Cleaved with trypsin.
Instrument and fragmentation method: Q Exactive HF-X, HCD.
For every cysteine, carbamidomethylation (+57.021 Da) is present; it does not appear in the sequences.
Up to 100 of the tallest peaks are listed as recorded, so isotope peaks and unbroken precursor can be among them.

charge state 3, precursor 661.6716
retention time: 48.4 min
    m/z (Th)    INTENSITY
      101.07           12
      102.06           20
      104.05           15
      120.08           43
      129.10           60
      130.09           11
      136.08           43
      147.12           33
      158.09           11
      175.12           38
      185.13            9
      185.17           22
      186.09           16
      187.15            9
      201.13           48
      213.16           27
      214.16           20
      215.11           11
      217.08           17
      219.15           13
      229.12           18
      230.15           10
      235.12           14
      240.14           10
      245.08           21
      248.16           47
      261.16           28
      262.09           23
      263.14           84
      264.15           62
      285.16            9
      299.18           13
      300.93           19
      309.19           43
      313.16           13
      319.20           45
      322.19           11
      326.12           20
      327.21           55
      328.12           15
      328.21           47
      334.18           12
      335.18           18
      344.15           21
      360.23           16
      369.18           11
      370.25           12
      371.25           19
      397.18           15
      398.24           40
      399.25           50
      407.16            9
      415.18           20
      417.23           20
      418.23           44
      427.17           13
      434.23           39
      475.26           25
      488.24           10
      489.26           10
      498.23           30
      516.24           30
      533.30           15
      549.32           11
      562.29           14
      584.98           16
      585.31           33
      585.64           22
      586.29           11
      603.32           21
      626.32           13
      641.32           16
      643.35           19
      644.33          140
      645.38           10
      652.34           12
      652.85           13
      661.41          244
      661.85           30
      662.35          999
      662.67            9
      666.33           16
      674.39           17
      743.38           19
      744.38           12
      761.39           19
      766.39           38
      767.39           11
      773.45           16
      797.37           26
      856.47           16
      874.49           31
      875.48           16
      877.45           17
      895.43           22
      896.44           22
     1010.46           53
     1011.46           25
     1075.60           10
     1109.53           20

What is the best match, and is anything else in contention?
EKFQEVLVDEYQDVNK
Assignment confidence: 0.99

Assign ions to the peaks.
- imm Q, 101.07
- a1, 102.06
- imm F, 120.08
- y1-H2O, 129.10
- y1-NH3, 130.09
- imm Y, 136.08
- y1, 147.12
- a2, 230.15
- b2-H2O, 240.14
- y2, 261.16
- internal VDE, 344.15
- y3, 360.23
- internal YQD, 407.16
- y4, 475.26
- y5-H2O, 585.31
- y5-NH3, 586.29
- y5, 603.32
- y11-H2O++, 652.34
- y11-H2O++ 13C, 652.85
- b6-H2O, 743.38
- b6-H2O 13C, 744.38
- b6, 761.39
- y6, 766.39
- y6 13C, 767.39
- b7-H2O, 856.47
- b7, 874.49
- y7, 895.43
- y7 13C, 896.44
- y8, 1010.46
- y8 13C, 1011.46
- y9, 1109.53

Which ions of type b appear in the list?
b6 and b7.

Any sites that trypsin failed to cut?
Missed cleavages: 1; C-terminal to K2.

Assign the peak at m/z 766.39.
For m/z 766.39, the assignment is y6: the last 6 residues (YQDVNK), charge 1+.